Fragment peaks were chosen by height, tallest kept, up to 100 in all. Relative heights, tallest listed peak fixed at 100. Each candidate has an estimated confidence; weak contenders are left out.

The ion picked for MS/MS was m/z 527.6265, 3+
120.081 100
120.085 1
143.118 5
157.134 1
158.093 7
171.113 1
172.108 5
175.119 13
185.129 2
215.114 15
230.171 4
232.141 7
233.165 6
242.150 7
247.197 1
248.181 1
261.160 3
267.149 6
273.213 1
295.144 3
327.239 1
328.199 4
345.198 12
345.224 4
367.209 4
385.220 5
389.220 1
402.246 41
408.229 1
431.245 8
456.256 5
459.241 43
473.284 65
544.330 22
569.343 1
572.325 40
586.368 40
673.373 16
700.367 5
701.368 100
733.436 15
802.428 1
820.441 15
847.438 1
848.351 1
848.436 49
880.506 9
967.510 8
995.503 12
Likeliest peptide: [TMT6plex]-DNLEFFLAGIGR
Assignment confidence: firm, 99%
Molecular formula: C70[13C]4H114N17[15N]O20; Monoisotopic mass: 1579.8561 Da; Mass error: +1.0 ppm; Explained intensity: 97%; Bond coverage: 11 of 11; Source protein: Fatty acid synthase (FASN, P49327); Measured neutral mass: 1579.858 Da; Order not fixed by the main ion series: none
Assignments: 175.119 y1 +R, 232.141 y2 +G, 345.224 y3 +I, 402.246 y4 +G, 473.284 y5 +A, 586.368 y6 +L, 733.436 y7 +F, 880.506 y8 +F, 345.198 b1 +[TMT6plex]-D, 459.241 b2 +N, 572.325 b3 +L, 701.368 b4 +E, 848.436 b5 +F, 995.503 b6 +F, 158.093 y1-NH3, 215.114 y2-NH3, 328.199 y3-NH3, 385.220 y4-NH3, 456.256 y5-NH3, 569.343 y6-NH3, 431.245 a2, 544.330 a3, 673.373 a4, 820.441 a5, 967.510 a6, 143.118 internal GI-CO, 157.134 internal LA-CO, 171.113 internal GI, 185.129 internal LA, 233.165 internal FL-CO, 242.150 internal LAG, 261.160 internal FL, 267.149 internal FF-CO, 295.144 internal FF, 389.220 internal FLAG, 408.229 internal FFL, 120.081 F immonium, 230.171 cleaved tag

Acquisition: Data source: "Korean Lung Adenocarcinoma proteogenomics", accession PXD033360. In terms of species, the sample is from Homo sapiens. Recorded for this sample: material: lung tissue; clinical group: never-smoker lung adenocarcinoma without EGFR or ALK alteration; extract: tryptic peptides, high-pH reversed-phase fraction, global proteome; fraction: 10. The protease here was trypsin. Instrument: Q Exactive, HCD.